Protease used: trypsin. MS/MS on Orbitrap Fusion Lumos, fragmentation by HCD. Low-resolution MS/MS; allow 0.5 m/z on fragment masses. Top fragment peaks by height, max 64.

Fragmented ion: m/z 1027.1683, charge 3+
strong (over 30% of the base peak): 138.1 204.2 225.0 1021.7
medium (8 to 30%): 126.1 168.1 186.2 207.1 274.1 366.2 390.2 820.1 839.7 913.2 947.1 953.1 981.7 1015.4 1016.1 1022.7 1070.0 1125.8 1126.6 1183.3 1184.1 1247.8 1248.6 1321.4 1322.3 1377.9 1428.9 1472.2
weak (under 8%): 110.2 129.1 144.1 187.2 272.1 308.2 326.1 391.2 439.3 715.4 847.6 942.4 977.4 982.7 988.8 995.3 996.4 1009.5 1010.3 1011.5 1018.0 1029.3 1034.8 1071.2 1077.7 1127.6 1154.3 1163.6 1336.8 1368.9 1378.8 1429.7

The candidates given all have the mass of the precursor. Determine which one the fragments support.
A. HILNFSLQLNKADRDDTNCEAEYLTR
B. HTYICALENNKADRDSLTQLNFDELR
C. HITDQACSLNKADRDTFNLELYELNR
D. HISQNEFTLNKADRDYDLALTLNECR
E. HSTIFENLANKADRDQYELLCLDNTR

The answer is E.

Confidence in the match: confident
Peak labels: 207.1 -> b2-18, 225.0 -> b2, 308.2 -> b3-18, 326.1 -> b3, 390.2 -> y3, 391.2 -> y3 13C, 439.3 -> b4, 715.4 -> b6, 820.1 -> y13^2+, 913.2 -> y15^2+, 942.4 -> b8, 981.7 -> y25^3+, 996.4 -> b9-17, 1070.0 -> y18^2+, 1125.8 -> y19^2+, 1183.3 -> y20^2+, 1247.8 -> y21^2+, 1321.4 -> y22^2+, 1336.8 -> b23-18^2+, 1368.9 -> y23-18^2+, 1377.9 -> y23^2+, 1472.2 -> y25^2+